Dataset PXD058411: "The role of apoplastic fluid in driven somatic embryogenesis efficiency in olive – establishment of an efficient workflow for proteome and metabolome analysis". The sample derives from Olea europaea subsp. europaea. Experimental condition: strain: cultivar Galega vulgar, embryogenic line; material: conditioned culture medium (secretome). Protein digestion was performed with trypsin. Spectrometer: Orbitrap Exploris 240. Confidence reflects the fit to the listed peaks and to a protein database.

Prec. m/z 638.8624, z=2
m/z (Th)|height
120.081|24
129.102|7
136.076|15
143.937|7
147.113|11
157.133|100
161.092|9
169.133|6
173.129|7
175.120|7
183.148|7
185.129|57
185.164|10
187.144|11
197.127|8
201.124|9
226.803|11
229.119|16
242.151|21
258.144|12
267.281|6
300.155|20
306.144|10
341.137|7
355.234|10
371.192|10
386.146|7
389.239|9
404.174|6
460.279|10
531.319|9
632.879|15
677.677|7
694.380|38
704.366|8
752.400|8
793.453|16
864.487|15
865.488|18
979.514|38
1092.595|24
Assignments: y1-H2O = 129.102, imm(Y) = 136.076, y1 = 147.113, a2 = 157.133, b2 = 185.129, internal-LD-CO = 201.124, internal-LD = 229.119, y2-H2O = 258.144, internal-LDA = 300.155, internal-YAA = 306.144, y3 = 389.239, y4 = 460.279, y5 = 531.319, y6 = 694.380, y7 = 793.453, y8 = 864.487, y9 = 979.514, y10 = 1092.595
Best candidate: ALLDAVYAALEK 0.50; or AILDAVYAALEK 0.50
The sequence fits with Ile and with Leu.